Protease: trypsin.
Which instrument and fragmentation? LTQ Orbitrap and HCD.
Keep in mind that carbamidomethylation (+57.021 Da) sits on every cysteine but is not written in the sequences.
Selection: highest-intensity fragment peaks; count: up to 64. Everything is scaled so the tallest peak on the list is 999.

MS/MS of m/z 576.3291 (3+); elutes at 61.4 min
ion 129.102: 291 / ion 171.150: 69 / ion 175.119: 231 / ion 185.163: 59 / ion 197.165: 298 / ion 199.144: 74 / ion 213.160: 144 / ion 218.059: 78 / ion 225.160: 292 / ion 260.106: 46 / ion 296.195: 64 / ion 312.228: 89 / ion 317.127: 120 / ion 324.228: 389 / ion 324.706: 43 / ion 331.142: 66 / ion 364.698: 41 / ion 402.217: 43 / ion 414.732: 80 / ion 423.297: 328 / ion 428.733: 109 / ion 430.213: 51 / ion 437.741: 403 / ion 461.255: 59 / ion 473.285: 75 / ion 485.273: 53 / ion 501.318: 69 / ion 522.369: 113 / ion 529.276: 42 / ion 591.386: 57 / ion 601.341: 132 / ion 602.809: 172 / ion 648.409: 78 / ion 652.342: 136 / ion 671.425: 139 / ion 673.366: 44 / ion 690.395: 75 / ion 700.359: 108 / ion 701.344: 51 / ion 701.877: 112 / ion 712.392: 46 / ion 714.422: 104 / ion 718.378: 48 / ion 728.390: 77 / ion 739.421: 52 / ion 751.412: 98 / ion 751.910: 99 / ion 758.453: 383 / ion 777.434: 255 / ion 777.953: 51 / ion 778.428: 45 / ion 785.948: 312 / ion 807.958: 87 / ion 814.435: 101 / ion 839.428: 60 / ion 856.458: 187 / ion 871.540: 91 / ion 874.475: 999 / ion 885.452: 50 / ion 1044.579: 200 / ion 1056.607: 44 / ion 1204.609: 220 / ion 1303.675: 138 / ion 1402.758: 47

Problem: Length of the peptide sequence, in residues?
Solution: The peptide is 16 residues long.

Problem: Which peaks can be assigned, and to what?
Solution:
175.12	y1+ +R
501.32	y4+ +NVL
671.43	y6+ +GL
758.45	y7+ +S
871.54	y8+ +I
1056.61	y10+ +GQ
785.95	y15++
728.39	b7+
364.70	b7++
856.46	b8+ +Q
428.73	b8++
485.27	b9++ +I
777.43	y15-NH3++
839.43	b8-NH3+
129.10	a1+

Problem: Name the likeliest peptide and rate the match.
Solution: {"(me2)-QATK(me2)DAGQISGLNVLR": "90%"}

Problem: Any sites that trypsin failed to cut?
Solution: There are none.

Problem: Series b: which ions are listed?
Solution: b7, b8 and b9.

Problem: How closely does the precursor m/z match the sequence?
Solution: m/z calculated: 576.3319. Resulting error: -4.8 ppm.

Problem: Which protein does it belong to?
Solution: Stress-70 protein, mitochondrial (Hspa9, P38647), residues 203 to 218.